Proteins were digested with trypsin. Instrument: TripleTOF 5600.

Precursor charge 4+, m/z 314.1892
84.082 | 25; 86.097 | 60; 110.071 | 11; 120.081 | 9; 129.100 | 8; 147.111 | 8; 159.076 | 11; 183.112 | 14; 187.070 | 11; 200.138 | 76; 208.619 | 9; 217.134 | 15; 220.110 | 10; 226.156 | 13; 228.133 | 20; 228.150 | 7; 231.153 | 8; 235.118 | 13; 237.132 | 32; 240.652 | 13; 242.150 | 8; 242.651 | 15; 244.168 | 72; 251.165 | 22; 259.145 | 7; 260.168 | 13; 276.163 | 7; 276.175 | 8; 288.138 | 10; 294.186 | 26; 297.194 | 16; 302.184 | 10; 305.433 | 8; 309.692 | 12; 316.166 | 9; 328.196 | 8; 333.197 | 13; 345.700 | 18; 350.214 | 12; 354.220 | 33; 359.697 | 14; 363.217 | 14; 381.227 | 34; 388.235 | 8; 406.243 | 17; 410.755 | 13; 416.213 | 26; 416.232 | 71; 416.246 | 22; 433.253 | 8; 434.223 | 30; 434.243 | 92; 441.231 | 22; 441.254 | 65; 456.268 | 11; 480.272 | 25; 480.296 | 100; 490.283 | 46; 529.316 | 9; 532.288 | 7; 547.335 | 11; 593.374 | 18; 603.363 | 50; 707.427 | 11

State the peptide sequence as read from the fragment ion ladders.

With a charge of 4+, the precursor at m/z 314.1892 amounts to 1252.728 Da as a neutral molecule.

y series read C-terminus first; origin at water plus a proton (19.018):
y1 147.111: +128.093 = K
y2 244.168: +97.057 = P
y3 381.227: +137.059 = H
y4 480.296: +99.069 = V
y5 593.374: +113.078 = L/I
y6 707.427: +114.053 = N
From the end of the y ladder to the whole peptide (MH+): 546.31 = an unread stretch

The b series is read from the N-terminus and starts from a proton (1.007):
b2 276.175: +275.168 = a gap, perhaps F + K
b3 333.197: +57.022 = G
b4 434.243: +101.046 = T
b5 547.335: +113.092 = L/I

Combined: [gap 275.168]GTLNLVHPK. These steps give only the mass of each gap. Any L could be I.

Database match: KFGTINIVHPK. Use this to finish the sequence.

275.168 Da is KF, whose residues add up to 275.163.
Whole peptide: calculated 1252.729 Da, measured 1252.728.

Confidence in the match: very strong
Peak identities: 147.111 y1 +K; 244.168 y2 +P; 381.227 y3 +H; 480.296 y4 +V; 240.652 y4 2+; 593.374 y5 +I; 297.194 y5 2+; 707.427 y6 +N; 354.220 y6 2+; 410.755 y7 2+ +I; 276.175 b2 +KF; 333.197 b3 +G; 434.243 b4 +T; 547.335 b5 +I; 226.156 y2-H2O; 363.217 y3-H2O; 345.700 y6-NH3 2+; 259.145 b2-NH3; 316.166 b3-NH3; 416.232 b4-H2O; 208.619 b4-H2O 2+; 529.316 b5-H2O; 309.692 prec-H2O 4+; 159.076 GT internal; 84.082 imm(K-NH3); 86.097 imm(L/I); 110.071 imm(H); 120.081 imm(F)